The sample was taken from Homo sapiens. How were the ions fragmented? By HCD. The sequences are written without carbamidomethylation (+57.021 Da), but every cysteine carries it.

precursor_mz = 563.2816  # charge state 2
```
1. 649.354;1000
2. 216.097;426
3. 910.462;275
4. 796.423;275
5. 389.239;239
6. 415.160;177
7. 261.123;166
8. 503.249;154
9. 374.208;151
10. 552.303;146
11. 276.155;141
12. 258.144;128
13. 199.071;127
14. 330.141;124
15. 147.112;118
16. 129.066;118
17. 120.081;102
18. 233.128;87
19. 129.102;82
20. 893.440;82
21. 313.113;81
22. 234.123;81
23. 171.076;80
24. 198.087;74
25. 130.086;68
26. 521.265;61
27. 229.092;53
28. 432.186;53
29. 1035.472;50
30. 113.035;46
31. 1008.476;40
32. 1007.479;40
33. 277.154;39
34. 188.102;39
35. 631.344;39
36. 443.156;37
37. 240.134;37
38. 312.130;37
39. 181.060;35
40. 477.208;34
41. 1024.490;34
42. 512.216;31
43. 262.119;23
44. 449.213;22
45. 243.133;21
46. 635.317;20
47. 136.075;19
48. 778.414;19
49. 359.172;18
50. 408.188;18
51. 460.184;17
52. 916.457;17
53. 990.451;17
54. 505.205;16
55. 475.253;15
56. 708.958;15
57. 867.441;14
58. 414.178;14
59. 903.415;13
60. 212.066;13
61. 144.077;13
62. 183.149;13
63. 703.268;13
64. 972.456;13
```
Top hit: TNNFPYLEK - secure
Calculated mass: 1124.5502 Da
Share of listed intensity explained: 83%
Bond coverage: 7 of 8
Protein: N-acetylneuraminate-9-phosphate synthase (NANS, Q9NR45)
Position in protein: 137-145
Organism: Homo sapiens
Residues the ladder does not order: T1-N2
Peak labels: F immonium at 120.081; y1-H2O at 129.102; y1-NH3 at 130.086; Y immonium at 136.075; y1 at 147.112; a2 at 188.102; b2-H2O at 198.087; b2-NH3 at 199.071; b2 at 216.097; int(NN) at 229.092; int(PY-CO) at 233.128; int(NF-CO) at 234.123; int(LE) at 243.133; y2-H2O at 258.144; int(PY) at 261.123; int(NF) at 262.119; y2 at 276.155; int(YL) at 277.154; b3-H2O at 312.130; b3-NH3 at 313.113; b3 at 330.141; int(NFP) at 359.172; int(PYL) at 374.208; y3 at 389.239; int(FPY) at 408.188; a4 at 449.213; b4-NH3 at 460.184; b4 at 477.208; int(PYLE) at 503.249; y4 at 552.303; y5-H2O at 631.344; y5 at 649.354; y6-H2O at 778.414; y6 at 796.423; y7-NH3 at 893.440; y7 at 910.462; y8-NH3 at 1007.479; y8-NH3 13C at 1008.476